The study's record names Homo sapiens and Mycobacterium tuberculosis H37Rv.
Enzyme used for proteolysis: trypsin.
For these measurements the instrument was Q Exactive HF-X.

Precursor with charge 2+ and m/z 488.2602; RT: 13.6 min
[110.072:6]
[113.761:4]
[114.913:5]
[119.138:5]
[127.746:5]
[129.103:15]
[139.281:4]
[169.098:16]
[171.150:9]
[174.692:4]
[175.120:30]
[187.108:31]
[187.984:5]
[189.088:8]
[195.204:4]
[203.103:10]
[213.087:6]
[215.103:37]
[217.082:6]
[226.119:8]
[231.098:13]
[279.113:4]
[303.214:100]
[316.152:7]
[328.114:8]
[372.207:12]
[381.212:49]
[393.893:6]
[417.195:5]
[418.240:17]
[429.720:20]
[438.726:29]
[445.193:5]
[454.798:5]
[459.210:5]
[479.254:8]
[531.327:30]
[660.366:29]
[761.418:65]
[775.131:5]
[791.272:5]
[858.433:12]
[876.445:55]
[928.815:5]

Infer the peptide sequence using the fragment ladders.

The precursor sits at m/z 488.2602 with charge 2+, so the neutral mass is 974.506 Da.

We read the y series from the C-terminus, starting from water plus a proton (19.018):
y1 175.120: +156.102 = R
y2 303.214: +128.094 = K
y3 418.240: +115.026 = D
y4 531.327: +113.087 = L/I
y5 660.366: +129.039 = E
y6 761.418: +101.052 = T
y7 876.445: +115.027 = D
Last y -> MH+ (whole peptide): 99.07 = V

The b ladder begins at 1.007 (a proton) and is read from the N-terminus:
b2 215.103: +214.096 = a gap consistent with D + V
b3 316.152: +101.049 = T
b4 445.193: +129.041 = E

Assigned peptide VDTEIDKR, theoretical mass 974.503 Da. Note that the steps do not separate L from I.

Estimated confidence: high
Fragment annotation: 175.120 (y1), 303.214 (y2), 418.240 (y3), 531.327 (y4), 660.366 (y5), 761.418 (y6), 381.212 (y6++), 876.445 (y7), 438.726 (y7++), 215.103 (b2), 316.152 (b3), 445.193 (b4), 372.207 (y6-H2O++), 858.433 (y7-H2O), 429.720 (y7-H2O++), 187.108 (a2), 479.254 (precursor-H2O++), 189.088 (int DT-CO), 203.103 (int TE-CO), 213.087 (int TE-H2O), 217.082 (int DT), 231.098 (int TE), 459.210 (int DTEI)